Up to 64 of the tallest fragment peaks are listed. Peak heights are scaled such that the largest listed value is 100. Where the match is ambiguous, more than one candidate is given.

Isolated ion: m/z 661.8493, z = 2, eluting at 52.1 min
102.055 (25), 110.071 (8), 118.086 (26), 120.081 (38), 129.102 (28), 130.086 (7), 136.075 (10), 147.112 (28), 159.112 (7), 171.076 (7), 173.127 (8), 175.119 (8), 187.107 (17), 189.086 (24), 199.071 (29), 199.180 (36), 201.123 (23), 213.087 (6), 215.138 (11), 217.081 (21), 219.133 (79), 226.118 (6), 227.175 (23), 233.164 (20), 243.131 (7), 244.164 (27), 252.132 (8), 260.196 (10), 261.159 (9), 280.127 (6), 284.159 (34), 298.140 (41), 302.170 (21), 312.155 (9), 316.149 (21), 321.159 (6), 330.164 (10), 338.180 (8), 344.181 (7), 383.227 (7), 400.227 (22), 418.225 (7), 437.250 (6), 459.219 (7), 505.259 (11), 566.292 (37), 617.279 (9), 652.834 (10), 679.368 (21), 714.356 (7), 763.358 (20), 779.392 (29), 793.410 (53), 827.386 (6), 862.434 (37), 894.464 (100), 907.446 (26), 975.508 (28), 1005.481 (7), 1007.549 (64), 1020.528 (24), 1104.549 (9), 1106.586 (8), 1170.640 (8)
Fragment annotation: 102.06 -> a1, 136.08 -> Imm-Y, 175.12 -> y1, 189.09 -> a2, 199.07 -> b2-H2O, 217.08 -> b2, 298.14 -> b3-H2O, 316.15 -> b3, 321.16 -> y2-NH3, 338.18 -> y2, 437.25 -> y3, 566.29 -> y4, 652.83 -> precursor-H2O^2, 679.37 -> y5, 793.41 -> y6, 894.46 -> y7, 1007.55 -> y8
Top hit: ESVLTNIEVYR
Reliability: 99%
Next best: none close
PTMs: none
Molecular formula: C58H95N15O20
Theoretical neutral mass: 1321.6878 Da
Protein: Structural maintenance of chromosomes protein 3 (SMC3, P47037)
Residues: 734-744
Taxon: Saccharomyces cerevisiae
Measured neutral mass: 1321.684 Da

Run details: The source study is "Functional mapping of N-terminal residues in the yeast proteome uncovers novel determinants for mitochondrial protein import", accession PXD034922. Source species: Saccharomyces cerevisiae. The study tests whether N-terminal acetyltransferases NatA, NatB and NatC bind translating ribosomes that make specific sets of proteins, especially mitochondrial precursors for NatC. Protein A-tagged catalytic subunits (Ard1p, Nat3p, Mak3p) were immunoprecipitated by selective translating ribosome affinity purification, with an untagged strain as control. Co-purified proteins were identified by label-free LC-MS/MS in two independent experiments. Sample details: strain: BY4741; material: cells; genotype: NAT3-protein A tagged; treatment: bait Nat3p (NatB); extract: IgG affinity purification of translating ribosomes (sel-TRAP). Proteins were proteolysed with trypsin. Instrument and fragmentation method: Q Exactive, HCD.